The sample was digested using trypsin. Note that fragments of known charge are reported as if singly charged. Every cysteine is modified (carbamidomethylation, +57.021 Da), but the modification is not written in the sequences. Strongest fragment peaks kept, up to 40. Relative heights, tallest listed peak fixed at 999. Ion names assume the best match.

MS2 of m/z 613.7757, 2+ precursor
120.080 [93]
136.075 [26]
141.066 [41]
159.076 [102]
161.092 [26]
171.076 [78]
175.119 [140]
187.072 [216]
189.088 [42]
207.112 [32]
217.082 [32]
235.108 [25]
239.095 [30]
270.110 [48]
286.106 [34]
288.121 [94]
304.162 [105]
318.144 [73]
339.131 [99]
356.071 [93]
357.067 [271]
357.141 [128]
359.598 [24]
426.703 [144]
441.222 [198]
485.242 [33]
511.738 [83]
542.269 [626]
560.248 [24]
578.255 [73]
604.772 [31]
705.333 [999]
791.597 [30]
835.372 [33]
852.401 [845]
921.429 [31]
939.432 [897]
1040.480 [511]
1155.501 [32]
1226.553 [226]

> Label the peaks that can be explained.
175.119: y1, 304.162: y2, 441.222: y3, 542.269: y4, 705.333: y5, 852.401: y6, 426.703: y6++, 939.432: y7, 1040.480: y8, 1155.501: y9, 578.255: y9++, 187.072: b2, 288.121: b3, 835.372: y6-NH3, 921.429: y7-H2O, 511.738: y8-H2O++, 270.110: b3-H2O, 357.141: b4-H2O, 159.076: a2, 604.772: prec-H2O++, 1226.553: prec, 161.092: int(TS-CO), 171.076: int(TS-H2O), 189.088: int(TS), 207.112: int(SF-CO), 217.082: int(DT), 235.108: int(SF), 120.080: imm(F), 136.075: imm(Y)

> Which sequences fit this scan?
ADTSFYTHER 0.99

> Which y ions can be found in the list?
y1, y2, y3, y4, y5, y6, y7, y8 and y9.

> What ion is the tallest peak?
At m/z 705.333: y5, corresponding to the last 5 residues (YTHER), charge 1+.

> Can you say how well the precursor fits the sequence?
The m/z calculates to 613.7755, so the error is +0.4 ppm.